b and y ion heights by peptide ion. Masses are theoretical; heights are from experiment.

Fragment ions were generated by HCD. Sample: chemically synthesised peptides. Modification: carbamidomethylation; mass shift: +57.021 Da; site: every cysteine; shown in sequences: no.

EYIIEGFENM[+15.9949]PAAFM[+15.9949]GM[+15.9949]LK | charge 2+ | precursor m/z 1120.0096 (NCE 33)
147.113:2 (y1)
260.197:5 (y2)
293.113:100 (b2)
406.197:62 (b3)
464.254:20 (y4)
519.281:11 (b4)
611.289:16 (y5)
648.324:4 (b5)
705.345:4 (b6)
758.358:23 (y6)
829.395:21 (y7)
852.414:4 (b7)
900.432:5 (y8)
981.456:3 (b8)
997.485:75 (y9)
1095.499:1 (b9)
1144.520:8 (y10)
1242.535:4 (b10)
1258.563:8 (y11)
1387.605:6 (y12)
1534.674:1 (y13)
1591.695:6 (y14)

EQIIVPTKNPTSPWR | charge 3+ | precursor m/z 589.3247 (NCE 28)
175.119:2 (y1)
258.108:19 (b2)
371.193:8 (b3)
372.195:7 (y6^2)
458.251:5 (y3)
484.277:3 (b4)
493.264:6 (y8^2)
543.788:3 (y9^2)
545.283:8 (y4)
592.315:100 (y10^2)
641.849:38 (y11^2)
646.331:3 (y5)
698.391:14 (y12^2)
743.383:20 (y6)
754.933:16 (y13^2)
857.426:10 (y7)
985.521:2 (y8)
1086.569:1 (y9)
1183.622:5 (y10)

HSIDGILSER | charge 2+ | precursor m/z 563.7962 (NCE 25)
175.119:13 (y1)
225.098:100 (b2)
304.162:2 (y2)
338.182:17 (b3)
391.194:7 (y3)
453.209:24 (b4)
504.278:11 (y4)
510.231:2 (b5)
617.362:3 (y5)
623.315:7 (b6)
674.383:31 (y6)
736.399:5 (b7)
789.410:28 (y7)
823.431:1 (b8)
902.494:55 (y8)
952.473:3 (b9)
989.526:59 (y9)

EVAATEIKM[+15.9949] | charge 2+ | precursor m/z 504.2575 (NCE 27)
166.053:18 (y1)
229.118:42 (b2)
294.148:48 (y2)
300.155:17 (b3)
319.165:12 (y5^2)
354.683:6 (y6^2)
371.193:4 (b4)
390.202:5 (y7^2)
407.232:37 (y3)
439.736:2 (y8^2)
536.275:35 (y4)
601.283:2 (b6)
637.323:100 (y5)
708.360:50 (y6)
779.397:100 (y7)
878.465:2 (y8)

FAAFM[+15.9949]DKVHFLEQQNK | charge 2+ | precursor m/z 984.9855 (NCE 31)
147.113:12 (y1)
219.113:96 (b2)
261.156:60 (y2)
290.150:100 (b3)
389.214:21 (y3)
437.218:14 (b4)
517.273:32 (y4)
584.254:7 (b5)
605.789:7 (b10^2)
646.315:49 (y5)
662.331:12 (b11^2)
699.281:9 (b6)
726.853:12 (b12^2)
759.400:46 (y6)
790.882:14 (b13^2)
827.376:11 (b7)
840.414:9 (y13^2)
854.911:9 (b14^2)
875.933:16 (y14^2)
906.468:61 (y7)
911.451:18 (y15^2)
926.444:25 (b8)
1043.527:86 (y8)
1063.503:21 (b9)
1142.595:39 (y9)
1210.571:11 (b10)
1270.690:23 (y10)
1323.655:11 (b11)
1385.717:26 (y11)
1452.698:12 (b12)
1580.757:7 (b13)

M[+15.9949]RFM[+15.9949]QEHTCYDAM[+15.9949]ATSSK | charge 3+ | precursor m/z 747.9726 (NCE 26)
321.177:33 (y3)
496.707:67 (b7^2)
547.231:67 (b8^2)
627.247:33 (b9^2)
694.284:67 (y12^2)
711.334:67 (y7)
766.292:67 (b11^2)
801.810:33 (b12^2)
826.361:33 (y8)
855.349:33 (b6)
989.424:33 (y9)
992.408:33 (b7)
1149.455:100 (y10)
1250.503:67 (y11)

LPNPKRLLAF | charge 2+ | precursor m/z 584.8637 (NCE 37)
166.086:40 (y1)
211.144:10 (b2)
237.123:8 (y2)
325.187:4 (b3)
353.722:3 (b6^2)
410.264:7 (b7^2)
422.774:16 (y7^2)
466.806:2 (b8^2)
479.795:13 (y8^2)
528.322:32 (y9^2)
619.393:6 (y5)
706.436:2 (b6)
747.488:6 (y6)
819.520:3 (b7)
844.540:100 (y7)
932.604:2 (b8)
958.583:38 (y8)
1055.636:12 (y9)

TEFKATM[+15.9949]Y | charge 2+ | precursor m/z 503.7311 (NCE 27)
182.081:21 (y1)
231.098:64 (b2)
329.117:8 (y2)
378.166:3 (b3)
413.194:6 (b7^2)
430.164:6 (y3)
501.201:5 (y4)
577.298:7 (b5)
629.296:13 (y5)
678.346:8 (b6)
776.365:100 (y6)
825.381:11 (b7)
905.407:10 (y7)

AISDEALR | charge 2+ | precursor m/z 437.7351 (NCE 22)
175.119:1 (y1)
185.128:25 (b2)
272.160:2 (b3)
345.674:3 (y6^2)
359.240:2 (y3)
402.217:3 (y7^2)
488.283:5 (y4)
603.310:7 (y5)
690.342:100 (y6)

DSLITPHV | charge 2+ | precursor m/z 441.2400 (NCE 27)
118.086:33 (y1)
203.066:32 (b2)
255.145:73 (y2)
316.150:17 (b3)
352.198:100 (y3)
453.246:57 (y4)
566.330:81 (y5)
679.414:30 (y6)

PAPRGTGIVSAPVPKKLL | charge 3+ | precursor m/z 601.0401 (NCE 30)
132.102:12 (y1)
169.097:16 (b2)
245.186:8 (y2)
299.718:10 (y5^2)
319.174:5 (b7^2)
373.281:13 (y3)
375.716:34 (b8^2)
397.779:43 (y7^2)
425.251:40 (b9^2)
433.297:13 (y8^2)
468.767:52 (b10^2)
476.813:9 (y9^2)
501.376:2 (y4)
504.285:18 (b11^2)
526.347:6 (y10^2)
552.812:8 (b12^2)
580.320:1 (b6)
598.429:100 (y5)
602.346:3 (b13^2)
637.342:14 (b7)
697.497:6 (y6)
714.920:2 (b15^2)
750.426:65 (b8)
778.967:10 (b16^2)
794.550:67 (y7)
817.012:7 (y16^2)
835.509:5 (b17^2)
849.494:21 (b9)
852.530:2 (y17^2)
865.587:8 (y8)
936.526:10 (b10)
952.619:19 (y9)
1007.563:31 (b11)
1051.687:2 (y10)
1104.616:1 (b12)
1203.684:5 (b13)

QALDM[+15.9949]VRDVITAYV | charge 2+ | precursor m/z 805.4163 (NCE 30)
118.086:3 (y1)
200.103:19 (b2)
281.150:100 (y2)
313.187:14 (b3)
453.234:9 (y4)
473.227:16 (b8^2)
522.761:45 (b9^2)
579.303:17 (b10^2)
629.827:34 (b11^2)
665.345:14 (b12^2)
936.515:6 (y8)
945.446:9 (b8)
1044.514:26 (b9)
1157.598:30 (b10)
1258.646:7 (b11)
1329.683:43 (b12)
1410.730:7 (y12)

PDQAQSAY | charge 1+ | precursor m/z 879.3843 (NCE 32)
182.081:6 (y1)
213.087:23 (b2)
341.146:100 (b3)
412.183:57 (b4)
468.209:10 (y4)
540.241:29 (b5)
627.273:8 (b6)